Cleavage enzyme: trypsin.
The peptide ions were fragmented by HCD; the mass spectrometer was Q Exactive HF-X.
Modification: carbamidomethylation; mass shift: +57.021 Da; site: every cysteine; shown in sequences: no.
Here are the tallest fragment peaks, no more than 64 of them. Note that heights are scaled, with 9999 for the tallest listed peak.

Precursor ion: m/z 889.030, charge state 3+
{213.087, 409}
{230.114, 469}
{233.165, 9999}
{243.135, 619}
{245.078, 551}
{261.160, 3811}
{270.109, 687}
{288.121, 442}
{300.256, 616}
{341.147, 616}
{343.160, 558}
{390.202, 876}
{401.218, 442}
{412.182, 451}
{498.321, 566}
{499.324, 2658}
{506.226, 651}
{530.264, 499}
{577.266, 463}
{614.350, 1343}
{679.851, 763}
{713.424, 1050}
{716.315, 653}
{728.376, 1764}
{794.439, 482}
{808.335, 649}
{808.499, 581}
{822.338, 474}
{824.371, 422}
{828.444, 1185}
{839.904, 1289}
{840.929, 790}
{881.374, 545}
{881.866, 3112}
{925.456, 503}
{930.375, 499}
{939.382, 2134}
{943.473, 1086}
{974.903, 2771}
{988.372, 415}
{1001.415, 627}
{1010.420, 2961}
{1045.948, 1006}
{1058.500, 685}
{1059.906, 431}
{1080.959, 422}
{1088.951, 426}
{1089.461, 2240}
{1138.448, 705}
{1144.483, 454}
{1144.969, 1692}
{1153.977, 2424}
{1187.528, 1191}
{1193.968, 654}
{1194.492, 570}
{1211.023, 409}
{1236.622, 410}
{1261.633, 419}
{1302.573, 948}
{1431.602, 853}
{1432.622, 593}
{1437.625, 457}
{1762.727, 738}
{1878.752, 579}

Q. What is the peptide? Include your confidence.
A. FLESAAADFS[Phospho]DEDEDDDVDGR[Label:13C(6)]EK[Label:2H(4)], 99%

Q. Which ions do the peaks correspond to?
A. 233.165 (a2), 261.160 (b2), 881.866 (y15-H3PO4^2), 1010.420 (y18-H3PO4^2), 974.903 (y17-H3PO4^2), 499.324 (y4), 1153.977 (y21-H3PO4^2), 1089.461 (y20-H3PO4^2), 939.382 (y16-H3PO4^2), 614.350 (y5), 1187.528 (y10), 828.444 (y7), 943.473 (y8), 713.424 (y6), 1045.948 (y19-H3PO4^2), 1302.573 (y11), 390.202 (b3), 1431.602 (y12), 1762.727 (y15-H3PO4), 1138.448 (y20^2), 270.109 (int. ESA-H2O), 1058.500 (y9), 1193.968 (y21-H2O^2), 716.315 (y12^2), 808.335 (y14-H3PO4^2), 243.135 (int. LE), 245.078 (int. DE), 925.456 (y8-H2O), 530.264 (b5-H2O), 230.114 (int. SAA), 288.121 (int. ESA), 988.372 (y16^2)

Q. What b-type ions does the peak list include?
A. b2 and b3.